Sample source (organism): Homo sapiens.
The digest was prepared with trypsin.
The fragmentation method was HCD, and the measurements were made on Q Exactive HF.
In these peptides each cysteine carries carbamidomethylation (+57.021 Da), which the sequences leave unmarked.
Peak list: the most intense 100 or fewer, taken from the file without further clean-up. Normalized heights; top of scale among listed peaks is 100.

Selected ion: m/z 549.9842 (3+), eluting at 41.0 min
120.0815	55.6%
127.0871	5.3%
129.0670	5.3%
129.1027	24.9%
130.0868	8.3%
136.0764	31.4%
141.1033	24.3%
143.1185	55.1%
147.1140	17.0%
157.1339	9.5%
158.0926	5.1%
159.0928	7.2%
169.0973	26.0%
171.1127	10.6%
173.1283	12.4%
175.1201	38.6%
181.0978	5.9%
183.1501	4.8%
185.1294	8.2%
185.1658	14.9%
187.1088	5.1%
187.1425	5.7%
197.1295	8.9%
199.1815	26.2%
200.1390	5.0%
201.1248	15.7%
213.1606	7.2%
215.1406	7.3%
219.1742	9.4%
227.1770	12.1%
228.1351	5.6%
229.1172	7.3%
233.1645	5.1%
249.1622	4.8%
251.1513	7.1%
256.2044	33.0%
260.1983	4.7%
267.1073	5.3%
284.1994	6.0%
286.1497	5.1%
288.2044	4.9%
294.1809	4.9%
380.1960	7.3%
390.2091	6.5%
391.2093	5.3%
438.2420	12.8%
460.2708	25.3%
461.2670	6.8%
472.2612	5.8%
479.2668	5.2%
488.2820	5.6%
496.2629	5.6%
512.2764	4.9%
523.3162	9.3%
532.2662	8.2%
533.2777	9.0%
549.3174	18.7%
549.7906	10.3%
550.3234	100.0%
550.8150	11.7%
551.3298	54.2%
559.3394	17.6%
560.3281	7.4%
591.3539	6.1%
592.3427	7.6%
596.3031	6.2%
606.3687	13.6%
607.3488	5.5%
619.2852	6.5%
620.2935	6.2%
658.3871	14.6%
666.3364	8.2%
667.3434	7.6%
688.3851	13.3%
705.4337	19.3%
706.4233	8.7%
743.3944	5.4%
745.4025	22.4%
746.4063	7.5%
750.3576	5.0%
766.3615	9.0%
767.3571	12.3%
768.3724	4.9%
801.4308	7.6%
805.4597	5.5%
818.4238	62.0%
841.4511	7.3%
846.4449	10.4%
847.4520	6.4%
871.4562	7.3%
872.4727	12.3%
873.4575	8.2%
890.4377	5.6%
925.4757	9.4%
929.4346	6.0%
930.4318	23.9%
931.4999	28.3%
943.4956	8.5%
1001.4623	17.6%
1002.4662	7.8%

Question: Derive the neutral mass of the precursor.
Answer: 1646.931 Da. Working: subtract the proton mass 1.00728 from the m/z, then multiply by 3.

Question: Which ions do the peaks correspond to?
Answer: 175.12 y1, 199.18 a2, 460.27 y3, 745.40 y6, 705.43 b6, 559.34 y4, 606.37 b5, 688.39 y5, 227.18 b2, 846.44 y7, 943.50 y8, 746.41 y6 13C, 380.20 internal-LHE, 159.09 immonium W, 847.45 y7 13C, 472.26 y8^2, 479.27 internal-LHEV, 158.09 y1-NH3

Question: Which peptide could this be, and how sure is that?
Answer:
1. LLLHEVPTGEVWVR 99%

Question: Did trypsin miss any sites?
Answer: The peptide contains none.

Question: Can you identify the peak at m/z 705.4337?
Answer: The annotation at m/z 705.4337 is b6, which stands for the first 6 residues (LLLHEV), charge 1+.

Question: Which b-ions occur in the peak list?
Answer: b2, b5 and b6.